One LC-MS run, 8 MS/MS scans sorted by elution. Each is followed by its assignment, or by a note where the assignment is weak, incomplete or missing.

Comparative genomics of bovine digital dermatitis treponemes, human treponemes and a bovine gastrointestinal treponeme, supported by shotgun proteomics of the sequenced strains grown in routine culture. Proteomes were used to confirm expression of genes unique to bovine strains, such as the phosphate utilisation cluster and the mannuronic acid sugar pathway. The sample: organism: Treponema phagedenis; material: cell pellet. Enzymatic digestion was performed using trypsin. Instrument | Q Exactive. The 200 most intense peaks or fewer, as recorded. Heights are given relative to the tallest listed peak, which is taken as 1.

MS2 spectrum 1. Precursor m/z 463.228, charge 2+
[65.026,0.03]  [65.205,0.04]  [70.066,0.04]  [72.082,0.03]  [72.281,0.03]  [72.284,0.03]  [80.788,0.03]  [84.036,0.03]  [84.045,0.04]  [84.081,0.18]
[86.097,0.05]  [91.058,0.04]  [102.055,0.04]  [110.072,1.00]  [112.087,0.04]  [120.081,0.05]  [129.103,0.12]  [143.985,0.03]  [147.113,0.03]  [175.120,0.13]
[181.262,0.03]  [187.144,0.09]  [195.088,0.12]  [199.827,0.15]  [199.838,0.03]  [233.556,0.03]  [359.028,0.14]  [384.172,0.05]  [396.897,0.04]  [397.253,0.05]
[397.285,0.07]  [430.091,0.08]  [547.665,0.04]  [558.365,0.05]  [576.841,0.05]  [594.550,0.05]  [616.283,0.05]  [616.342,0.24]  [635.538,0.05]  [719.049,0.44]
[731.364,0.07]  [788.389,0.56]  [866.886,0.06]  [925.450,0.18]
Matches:
* HGDLEQAR, 0.70
Measured neutral mass: 924.441 Da
Fragment matches:
imm H 110.072
y7 788.389
y5 616.342
p 925.450
y1 175.120
b2 195.088
y6 731.364
imm L/I 86.097
imm E 102.055
imm E-H2O 84.045
imm R-NH3 112.087

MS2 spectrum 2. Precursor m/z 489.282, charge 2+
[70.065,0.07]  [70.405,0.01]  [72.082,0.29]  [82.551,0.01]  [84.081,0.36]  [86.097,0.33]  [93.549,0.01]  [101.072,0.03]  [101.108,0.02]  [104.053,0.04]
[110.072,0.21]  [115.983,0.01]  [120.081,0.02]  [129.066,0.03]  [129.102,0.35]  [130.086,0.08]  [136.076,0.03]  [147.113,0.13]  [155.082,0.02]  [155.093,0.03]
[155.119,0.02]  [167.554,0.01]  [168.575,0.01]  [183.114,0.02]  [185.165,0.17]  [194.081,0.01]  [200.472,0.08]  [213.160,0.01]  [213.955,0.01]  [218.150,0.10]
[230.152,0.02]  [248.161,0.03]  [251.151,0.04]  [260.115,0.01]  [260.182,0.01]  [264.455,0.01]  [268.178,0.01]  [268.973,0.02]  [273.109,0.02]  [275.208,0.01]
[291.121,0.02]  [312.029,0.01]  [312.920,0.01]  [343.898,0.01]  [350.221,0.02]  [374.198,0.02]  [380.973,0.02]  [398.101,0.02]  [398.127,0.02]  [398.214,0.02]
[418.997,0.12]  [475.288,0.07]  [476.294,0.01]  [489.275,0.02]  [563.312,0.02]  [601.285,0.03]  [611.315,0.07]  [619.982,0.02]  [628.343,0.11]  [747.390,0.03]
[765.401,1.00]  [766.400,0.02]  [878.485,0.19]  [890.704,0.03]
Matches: no reliable match
Measured neutral mass: 976.549 Da

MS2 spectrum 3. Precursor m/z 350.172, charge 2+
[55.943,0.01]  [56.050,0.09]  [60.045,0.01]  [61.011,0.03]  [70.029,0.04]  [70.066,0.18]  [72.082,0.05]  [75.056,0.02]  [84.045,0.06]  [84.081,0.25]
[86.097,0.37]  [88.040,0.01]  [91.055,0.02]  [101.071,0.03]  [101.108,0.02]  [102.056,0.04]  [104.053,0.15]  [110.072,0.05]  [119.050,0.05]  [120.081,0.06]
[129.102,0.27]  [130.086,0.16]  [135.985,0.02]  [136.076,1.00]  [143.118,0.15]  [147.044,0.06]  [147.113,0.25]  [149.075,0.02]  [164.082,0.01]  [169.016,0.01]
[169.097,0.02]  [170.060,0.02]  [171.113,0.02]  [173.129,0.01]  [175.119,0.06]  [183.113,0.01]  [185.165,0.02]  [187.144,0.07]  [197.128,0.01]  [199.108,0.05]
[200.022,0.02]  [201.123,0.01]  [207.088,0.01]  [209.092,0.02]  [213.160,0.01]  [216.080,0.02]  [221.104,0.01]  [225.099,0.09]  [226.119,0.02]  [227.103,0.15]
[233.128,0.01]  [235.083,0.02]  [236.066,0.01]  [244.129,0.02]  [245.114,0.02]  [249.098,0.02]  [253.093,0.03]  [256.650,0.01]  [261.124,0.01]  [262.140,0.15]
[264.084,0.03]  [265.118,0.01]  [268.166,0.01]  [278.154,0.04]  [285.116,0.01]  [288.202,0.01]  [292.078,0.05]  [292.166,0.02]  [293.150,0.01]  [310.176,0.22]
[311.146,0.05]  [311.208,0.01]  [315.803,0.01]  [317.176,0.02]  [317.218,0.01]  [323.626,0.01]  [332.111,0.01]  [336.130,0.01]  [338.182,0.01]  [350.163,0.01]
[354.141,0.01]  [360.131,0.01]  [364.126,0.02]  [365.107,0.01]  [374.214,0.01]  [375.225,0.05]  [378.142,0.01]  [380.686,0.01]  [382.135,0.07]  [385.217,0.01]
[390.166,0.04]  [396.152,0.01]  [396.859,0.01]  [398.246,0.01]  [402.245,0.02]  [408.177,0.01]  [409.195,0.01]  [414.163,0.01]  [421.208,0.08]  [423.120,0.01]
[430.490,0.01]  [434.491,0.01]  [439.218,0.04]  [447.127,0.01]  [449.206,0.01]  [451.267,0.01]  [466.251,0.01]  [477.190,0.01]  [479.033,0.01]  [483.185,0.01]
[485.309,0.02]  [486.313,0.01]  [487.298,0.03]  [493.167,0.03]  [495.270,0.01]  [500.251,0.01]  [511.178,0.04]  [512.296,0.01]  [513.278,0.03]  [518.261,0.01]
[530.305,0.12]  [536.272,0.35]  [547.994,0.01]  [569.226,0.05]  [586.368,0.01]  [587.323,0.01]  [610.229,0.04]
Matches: unidentified
Measured neutral mass: 698.329 Da

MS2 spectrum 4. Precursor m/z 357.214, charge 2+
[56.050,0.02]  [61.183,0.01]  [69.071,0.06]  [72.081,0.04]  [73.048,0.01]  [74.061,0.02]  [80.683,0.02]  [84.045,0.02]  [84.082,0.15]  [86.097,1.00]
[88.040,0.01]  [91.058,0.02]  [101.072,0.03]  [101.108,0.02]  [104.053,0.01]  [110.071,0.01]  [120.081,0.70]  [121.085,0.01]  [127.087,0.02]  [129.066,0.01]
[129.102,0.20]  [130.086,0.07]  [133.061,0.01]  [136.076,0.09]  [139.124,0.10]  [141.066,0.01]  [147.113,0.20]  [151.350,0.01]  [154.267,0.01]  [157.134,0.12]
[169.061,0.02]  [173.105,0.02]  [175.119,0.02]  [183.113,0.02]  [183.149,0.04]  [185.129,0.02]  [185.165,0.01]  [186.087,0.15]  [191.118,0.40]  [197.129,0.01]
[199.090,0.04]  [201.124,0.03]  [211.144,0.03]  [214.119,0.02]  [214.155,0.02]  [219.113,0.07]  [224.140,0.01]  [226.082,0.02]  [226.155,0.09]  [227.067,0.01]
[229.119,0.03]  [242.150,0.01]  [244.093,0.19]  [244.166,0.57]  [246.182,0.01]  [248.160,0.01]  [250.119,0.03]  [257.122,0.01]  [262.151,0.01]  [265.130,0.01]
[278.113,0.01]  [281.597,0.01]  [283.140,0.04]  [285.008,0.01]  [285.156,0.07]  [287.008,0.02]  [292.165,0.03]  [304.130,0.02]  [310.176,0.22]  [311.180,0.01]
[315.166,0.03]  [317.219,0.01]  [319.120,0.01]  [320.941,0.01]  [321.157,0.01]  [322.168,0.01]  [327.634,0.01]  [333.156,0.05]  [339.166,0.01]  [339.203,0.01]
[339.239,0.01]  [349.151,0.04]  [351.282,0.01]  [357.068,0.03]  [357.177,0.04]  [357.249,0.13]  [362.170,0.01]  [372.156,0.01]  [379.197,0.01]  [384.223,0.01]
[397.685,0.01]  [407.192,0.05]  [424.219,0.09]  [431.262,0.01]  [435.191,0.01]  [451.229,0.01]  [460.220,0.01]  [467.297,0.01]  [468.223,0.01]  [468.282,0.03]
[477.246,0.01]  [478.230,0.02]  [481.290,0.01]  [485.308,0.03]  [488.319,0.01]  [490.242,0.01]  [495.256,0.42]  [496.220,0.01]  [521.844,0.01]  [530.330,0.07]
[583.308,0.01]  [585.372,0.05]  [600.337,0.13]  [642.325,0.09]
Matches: no reliable match
Measured neutral mass: 712.413 Da

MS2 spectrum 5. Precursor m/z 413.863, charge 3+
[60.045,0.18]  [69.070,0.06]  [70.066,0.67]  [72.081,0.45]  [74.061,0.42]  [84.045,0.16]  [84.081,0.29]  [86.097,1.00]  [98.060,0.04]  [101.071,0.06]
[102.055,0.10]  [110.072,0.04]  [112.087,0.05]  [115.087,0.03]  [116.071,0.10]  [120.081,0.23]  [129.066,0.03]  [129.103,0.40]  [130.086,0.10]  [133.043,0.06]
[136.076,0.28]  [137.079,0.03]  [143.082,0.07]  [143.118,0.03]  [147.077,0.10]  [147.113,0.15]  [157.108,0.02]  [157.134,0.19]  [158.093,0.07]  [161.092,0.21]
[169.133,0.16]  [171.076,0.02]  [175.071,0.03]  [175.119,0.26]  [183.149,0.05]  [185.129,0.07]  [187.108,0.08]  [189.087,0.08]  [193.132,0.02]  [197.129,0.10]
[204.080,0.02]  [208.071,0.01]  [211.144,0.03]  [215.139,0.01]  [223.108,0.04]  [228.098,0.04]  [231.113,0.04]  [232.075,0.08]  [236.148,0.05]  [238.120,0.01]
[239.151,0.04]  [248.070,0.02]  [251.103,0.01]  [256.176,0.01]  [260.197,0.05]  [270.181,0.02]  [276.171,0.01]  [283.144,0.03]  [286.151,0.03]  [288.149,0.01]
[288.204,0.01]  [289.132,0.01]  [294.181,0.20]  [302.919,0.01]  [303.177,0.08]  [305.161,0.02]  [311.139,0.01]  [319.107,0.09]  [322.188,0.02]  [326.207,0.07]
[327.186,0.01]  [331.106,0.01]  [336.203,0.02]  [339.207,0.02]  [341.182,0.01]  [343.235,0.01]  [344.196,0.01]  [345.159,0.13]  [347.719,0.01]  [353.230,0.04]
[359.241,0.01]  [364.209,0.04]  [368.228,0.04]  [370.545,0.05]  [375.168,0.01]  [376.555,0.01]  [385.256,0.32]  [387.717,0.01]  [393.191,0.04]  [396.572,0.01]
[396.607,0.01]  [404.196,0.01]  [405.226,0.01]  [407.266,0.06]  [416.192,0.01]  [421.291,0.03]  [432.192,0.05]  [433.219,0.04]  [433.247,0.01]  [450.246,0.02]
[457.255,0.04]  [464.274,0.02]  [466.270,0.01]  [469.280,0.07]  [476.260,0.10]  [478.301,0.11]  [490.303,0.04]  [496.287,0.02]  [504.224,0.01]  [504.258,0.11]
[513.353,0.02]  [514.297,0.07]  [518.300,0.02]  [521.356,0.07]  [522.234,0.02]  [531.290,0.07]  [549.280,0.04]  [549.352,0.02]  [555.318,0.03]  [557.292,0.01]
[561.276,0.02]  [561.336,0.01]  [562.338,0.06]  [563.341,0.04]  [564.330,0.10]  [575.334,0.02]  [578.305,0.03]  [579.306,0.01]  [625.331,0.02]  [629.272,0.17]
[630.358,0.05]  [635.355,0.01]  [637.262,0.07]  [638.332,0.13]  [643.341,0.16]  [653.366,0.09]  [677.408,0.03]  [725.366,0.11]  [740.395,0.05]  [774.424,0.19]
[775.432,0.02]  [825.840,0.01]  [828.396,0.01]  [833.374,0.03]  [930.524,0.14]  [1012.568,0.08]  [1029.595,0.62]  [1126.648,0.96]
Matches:
* REFAVDESMR, 0.85
Mods: none | Bond coverage: 7 of 9 | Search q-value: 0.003 | Measured neutral mass: 1238.567 Da | Residues the ladder does not order: R1-E2, S8-M9
Fragment matches:
imm V 72.081
y1 175.119
imm F 120.081
imm S 60.045
imm E-H2O 84.045
b4 504.258
a4 476.260
imm E 102.055
y5 637.262
y1-NH3 158.093
imm R-NH3 112.087
y3 393.191
b3 433.219
b2 286.151
y4 522.234
y1-H2O 157.108
y2-NH3 289.132
b3-NH3 416.192
a3 405.226
y4-H2O 504.224
y2-H2O 288.149

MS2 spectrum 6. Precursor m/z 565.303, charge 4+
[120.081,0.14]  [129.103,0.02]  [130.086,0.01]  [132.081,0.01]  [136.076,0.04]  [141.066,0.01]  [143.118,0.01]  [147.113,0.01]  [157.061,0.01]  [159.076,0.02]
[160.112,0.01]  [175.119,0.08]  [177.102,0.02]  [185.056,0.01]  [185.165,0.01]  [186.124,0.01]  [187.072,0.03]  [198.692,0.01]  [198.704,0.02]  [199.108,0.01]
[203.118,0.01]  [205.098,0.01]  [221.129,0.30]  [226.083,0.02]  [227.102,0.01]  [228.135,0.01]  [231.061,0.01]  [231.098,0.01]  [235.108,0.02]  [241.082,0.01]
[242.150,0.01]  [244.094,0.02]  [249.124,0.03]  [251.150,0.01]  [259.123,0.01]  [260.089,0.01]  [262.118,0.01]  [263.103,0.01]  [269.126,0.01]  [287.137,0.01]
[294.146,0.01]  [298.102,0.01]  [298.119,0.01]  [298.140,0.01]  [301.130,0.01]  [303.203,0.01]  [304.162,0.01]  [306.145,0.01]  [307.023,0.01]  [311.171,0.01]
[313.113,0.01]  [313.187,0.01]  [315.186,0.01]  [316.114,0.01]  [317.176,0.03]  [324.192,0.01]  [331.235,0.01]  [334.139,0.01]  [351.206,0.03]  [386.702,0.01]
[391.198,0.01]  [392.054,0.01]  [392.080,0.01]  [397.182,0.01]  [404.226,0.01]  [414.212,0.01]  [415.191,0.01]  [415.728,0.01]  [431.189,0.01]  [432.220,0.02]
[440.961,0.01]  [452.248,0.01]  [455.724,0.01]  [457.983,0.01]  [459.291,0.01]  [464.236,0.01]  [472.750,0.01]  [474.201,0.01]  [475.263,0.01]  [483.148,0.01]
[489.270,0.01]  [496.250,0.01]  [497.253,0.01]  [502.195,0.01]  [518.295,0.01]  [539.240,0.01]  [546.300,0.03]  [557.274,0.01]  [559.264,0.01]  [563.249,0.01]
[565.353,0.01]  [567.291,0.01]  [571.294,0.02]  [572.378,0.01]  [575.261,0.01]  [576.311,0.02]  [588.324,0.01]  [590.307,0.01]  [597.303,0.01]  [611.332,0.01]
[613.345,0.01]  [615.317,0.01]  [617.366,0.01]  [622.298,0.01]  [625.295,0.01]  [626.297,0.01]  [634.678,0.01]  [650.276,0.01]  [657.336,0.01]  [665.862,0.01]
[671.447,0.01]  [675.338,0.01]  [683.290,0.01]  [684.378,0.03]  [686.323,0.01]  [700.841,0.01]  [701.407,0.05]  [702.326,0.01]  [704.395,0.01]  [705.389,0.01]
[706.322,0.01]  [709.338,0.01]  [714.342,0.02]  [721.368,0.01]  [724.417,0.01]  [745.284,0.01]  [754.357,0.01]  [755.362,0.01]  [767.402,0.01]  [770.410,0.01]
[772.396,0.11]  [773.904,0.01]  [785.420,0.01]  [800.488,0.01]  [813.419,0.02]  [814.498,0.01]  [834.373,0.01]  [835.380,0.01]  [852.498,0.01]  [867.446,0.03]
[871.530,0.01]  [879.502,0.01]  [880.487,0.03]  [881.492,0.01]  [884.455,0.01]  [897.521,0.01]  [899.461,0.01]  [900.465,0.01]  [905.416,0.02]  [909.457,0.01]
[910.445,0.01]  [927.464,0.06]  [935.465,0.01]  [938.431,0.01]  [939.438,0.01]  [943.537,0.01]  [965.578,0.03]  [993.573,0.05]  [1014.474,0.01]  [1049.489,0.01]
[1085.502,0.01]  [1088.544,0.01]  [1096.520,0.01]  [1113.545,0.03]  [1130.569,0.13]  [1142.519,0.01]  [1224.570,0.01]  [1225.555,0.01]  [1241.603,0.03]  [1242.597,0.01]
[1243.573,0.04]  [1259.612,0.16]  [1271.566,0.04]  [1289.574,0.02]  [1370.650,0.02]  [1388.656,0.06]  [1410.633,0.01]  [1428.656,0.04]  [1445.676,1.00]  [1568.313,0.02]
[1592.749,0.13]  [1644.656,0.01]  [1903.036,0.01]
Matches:
* ENIPVREDLGLLHPEAATQR, 0.90
Mods: none | Bond coverage: 9 of 19 | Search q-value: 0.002 | Measured neutral mass: 2257.183 Da | Residues the ladder does not order: E1-N2, P4-L12, T18-Q19
Fragment matches:
y7 772.396
y1 175.119
y5 546.300
b2 244.094
b2-H2O 226.083
y17+++ 634.678
y8 909.457
y7++ 386.702
y6 675.338
b8-H2O 935.465
y4 475.263
y6-H2O 657.336
y3 404.226
Looks chimeric with: TFGEEWNELRQER, 3+, precursor 565.27. Ions: b2 249.124, y2 304.162, b3 306.145, y3 432.220, y4 588.324, y5 701.407, y8 1130.569, y9 1259.612, y10 1388.656, y11 1445.676, y12 1592.749

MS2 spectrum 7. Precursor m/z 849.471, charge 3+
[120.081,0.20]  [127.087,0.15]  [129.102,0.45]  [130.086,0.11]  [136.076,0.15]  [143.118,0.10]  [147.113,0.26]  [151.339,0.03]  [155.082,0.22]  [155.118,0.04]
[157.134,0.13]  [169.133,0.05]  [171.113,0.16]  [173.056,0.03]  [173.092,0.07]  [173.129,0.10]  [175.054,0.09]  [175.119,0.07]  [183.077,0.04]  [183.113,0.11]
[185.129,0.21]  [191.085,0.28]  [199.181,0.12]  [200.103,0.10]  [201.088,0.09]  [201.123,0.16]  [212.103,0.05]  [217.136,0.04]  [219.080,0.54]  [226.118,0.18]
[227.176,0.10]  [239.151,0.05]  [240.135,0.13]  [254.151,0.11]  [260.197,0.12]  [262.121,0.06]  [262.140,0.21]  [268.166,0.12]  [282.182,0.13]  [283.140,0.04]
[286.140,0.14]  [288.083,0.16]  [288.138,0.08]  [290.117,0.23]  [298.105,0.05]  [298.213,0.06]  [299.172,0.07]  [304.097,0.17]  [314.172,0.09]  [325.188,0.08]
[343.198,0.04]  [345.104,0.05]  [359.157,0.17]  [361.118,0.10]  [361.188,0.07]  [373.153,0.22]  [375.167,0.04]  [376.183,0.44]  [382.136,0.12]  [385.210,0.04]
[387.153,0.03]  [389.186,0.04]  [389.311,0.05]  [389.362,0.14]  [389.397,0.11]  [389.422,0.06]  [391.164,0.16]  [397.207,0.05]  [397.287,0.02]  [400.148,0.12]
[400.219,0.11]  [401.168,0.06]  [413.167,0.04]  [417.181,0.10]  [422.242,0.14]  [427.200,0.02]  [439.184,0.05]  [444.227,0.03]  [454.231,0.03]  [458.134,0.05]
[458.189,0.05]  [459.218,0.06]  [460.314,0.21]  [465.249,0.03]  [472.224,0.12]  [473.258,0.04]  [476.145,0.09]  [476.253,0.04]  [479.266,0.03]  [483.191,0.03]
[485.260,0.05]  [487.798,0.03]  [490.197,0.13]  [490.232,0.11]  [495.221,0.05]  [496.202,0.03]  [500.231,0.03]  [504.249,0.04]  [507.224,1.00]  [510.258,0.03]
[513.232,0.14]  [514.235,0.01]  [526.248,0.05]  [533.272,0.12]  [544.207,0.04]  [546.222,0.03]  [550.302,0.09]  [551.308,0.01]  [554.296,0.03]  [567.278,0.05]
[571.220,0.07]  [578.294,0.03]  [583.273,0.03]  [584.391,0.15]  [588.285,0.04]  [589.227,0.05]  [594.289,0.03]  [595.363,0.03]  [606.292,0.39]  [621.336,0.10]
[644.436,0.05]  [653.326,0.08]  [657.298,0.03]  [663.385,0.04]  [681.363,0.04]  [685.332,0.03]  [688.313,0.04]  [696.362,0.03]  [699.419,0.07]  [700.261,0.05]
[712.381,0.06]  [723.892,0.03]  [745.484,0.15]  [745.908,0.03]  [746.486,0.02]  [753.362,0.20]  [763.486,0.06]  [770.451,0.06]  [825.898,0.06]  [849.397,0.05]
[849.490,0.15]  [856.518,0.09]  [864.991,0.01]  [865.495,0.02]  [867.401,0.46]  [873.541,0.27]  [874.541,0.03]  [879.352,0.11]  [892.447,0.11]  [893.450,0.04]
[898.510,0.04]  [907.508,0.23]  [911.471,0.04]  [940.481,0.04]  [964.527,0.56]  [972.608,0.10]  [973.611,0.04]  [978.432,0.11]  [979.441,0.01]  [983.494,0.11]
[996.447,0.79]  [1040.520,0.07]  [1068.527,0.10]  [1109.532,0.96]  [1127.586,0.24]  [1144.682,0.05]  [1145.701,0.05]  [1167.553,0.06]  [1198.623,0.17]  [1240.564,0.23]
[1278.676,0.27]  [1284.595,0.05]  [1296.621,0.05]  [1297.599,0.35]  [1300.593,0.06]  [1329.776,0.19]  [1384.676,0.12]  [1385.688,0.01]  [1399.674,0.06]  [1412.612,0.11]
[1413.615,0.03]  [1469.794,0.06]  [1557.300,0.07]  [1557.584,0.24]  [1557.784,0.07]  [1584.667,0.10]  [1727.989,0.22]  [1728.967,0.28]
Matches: unknown
Measured neutral mass: 2545.391 Da
Part of the spectrum fits: M[Oxidation]AATVAQKPGLMGQTAVQTAISILK, 3+, precursor 848.80. Ions: y1 147.113, b2 219.080, y2 260.197, b3 290.117, b4 391.164, y4 460.314, b5 490.232, y6 644.436, y7 745.484, y8 873.541, y9 972.608, y13 1329.776

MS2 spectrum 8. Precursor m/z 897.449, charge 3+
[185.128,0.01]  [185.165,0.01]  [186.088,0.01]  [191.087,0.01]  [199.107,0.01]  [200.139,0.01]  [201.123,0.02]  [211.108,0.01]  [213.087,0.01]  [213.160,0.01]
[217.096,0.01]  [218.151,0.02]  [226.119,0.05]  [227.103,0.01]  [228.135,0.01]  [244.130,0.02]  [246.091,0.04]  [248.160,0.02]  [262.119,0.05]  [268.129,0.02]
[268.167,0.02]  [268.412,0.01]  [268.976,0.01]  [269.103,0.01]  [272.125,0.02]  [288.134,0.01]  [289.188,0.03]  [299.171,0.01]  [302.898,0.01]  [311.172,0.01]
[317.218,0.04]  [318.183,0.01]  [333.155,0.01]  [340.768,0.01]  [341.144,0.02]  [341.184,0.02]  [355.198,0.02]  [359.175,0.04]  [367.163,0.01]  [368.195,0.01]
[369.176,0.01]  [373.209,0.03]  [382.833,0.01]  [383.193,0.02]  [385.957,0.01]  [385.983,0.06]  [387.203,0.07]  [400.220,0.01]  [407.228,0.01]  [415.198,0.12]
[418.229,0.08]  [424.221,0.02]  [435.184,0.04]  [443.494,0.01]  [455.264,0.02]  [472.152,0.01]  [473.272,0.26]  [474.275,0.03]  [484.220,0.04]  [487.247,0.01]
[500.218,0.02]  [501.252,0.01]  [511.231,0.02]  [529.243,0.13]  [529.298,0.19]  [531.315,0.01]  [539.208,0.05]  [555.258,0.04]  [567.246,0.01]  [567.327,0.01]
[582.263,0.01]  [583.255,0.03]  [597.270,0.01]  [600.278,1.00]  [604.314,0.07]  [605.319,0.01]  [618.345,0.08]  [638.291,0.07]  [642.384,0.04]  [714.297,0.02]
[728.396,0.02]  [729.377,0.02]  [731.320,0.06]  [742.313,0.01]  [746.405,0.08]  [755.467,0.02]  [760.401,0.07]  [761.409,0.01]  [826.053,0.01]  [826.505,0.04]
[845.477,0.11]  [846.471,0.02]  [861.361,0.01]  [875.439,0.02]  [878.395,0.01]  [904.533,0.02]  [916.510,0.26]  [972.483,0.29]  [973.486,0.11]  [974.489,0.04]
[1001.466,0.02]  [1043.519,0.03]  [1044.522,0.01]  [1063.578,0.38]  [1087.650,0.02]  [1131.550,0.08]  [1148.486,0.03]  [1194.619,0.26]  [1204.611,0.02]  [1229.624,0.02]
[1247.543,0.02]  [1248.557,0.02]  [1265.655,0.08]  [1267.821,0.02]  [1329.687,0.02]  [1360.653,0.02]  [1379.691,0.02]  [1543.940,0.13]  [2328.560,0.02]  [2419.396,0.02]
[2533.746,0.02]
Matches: unknown
Measured neutral mass: 2689.325 Da